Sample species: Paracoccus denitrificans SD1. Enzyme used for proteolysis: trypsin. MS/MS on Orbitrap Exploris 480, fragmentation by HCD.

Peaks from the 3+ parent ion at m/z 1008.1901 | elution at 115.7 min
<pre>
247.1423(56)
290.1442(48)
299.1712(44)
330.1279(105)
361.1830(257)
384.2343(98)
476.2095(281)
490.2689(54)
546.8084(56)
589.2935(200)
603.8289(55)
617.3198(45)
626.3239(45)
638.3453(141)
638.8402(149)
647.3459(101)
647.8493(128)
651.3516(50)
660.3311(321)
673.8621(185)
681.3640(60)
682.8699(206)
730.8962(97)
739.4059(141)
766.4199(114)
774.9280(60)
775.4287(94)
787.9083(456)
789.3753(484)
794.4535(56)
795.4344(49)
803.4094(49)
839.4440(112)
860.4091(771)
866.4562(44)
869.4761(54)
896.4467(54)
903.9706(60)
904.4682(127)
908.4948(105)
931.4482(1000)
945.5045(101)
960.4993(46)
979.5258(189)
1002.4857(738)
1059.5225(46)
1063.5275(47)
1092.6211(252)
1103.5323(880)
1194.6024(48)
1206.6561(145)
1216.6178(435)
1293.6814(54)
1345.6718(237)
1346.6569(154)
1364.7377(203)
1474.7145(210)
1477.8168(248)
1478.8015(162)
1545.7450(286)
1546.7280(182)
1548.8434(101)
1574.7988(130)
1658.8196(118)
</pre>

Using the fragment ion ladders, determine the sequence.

The 3+ precursor at m/z 1008.1901 corresponds to a neutral mass of 3021.548 Da.

y ladder as read from the C-terminus, with water plus a proton (19.018) as the base:
y2 290.1442: +271.1264 = a gap, perhaps D + R
y3 361.1830: +71.0388 = A
y4 476.2095: +115.0265 = D
y5 589.2935: +113.0840 = L/I
y6 660.3311: +71.0376 = A
y7 789.3753: +129.0442 = E
y8 860.4091: +71.0338 = A
y9 931.4482: +71.0391 = A
y10 1002.4857: +71.0375 = A
y11 1103.5323: +101.0466 = T
y12 1216.6178: +113.0855 = L/I
y13 1345.6718: +129.0540 = E
y14 1474.7145: +129.0427 = E
y15 1545.7450: +71.0305 = A
y16 1658.8196: +113.0746 = L/I
From the end of the y ladder to the whole peptide (MH+): 1363.74 = a stretch of undetermined residues

b series from the N-terminal end, starting value H+ (1.007):
b 384.2343: +383.2270 = a stretch of undetermined residues
b 681.3640: +297.1297 = a stretch of undetermined residues
b 794.4535: +113.0895 = L/I
b 908.4948: +114.0413 = N
b 979.5258: +71.0310 = A
b 1092.6211: +113.0953 = L/I
b 1206.6561: +114.0350 = N
b 1293.6814: +87.0253 = S
b 1364.7377: +71.0563 = A
b 1477.8168: +113.0791 = L/I
b 1548.8434: +71.0266 = A

So far the sequence reads [gap 383.2270][gap 297.1297]LNALNSALAEELTAAAEALDA[gap 271.1264], with masses in place of the unread parts. Read L as L or I.

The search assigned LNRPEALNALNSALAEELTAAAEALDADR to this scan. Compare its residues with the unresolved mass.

383.2270: LNR, 383.228 by calculation
297.1297: PEA, 297.132 by calculation
271.1264: DR, 271.128 by calculation
The whole peptide comes to 3021.537 Da, against 3021.548 measured.

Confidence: 99%
Peak labels:
931.45 → y9
1103.53 → y11
860.41 → y8
1002.49 → y10
789.38 → y7
1216.62 → y12
660.33 → y6
1545.75 → y15
476.21 → y4
361.18 → y3
1092.62 → b10
1477.82 → b14
1345.67 → y13
1474.71 → y14
682.87 → b13^2
1364.74 → b13
589.29 → y5
979.53 → b9
673.86 → b13-H2O^2
638.84 → b12-NH3^2
1206.66 → b11
638.35 → b12-H2O^2
739.41 → b14^2
647.85 → b12^2 iso1
904.47 → b17^2 iso1
1658.82 → y16
766.42 → b15-NH3^2
839.44 → b16^2
330.13 → internal AEE
908.49 → b8
1548.84 → b15
647.35 → b12^2
384.23 → b3
730.90 → b14-NH3^2
775.43 → b15^2 iso1
681.36 → b6
903.97 → b17^2
774.93 → b15^2
794.45 → b7
546.81 → b10^2
603.83 → b11^2
490.27 → b9^2
1293.68 → b12
290.14 → y2
960.50 → b18^2
299.17 → internal ALN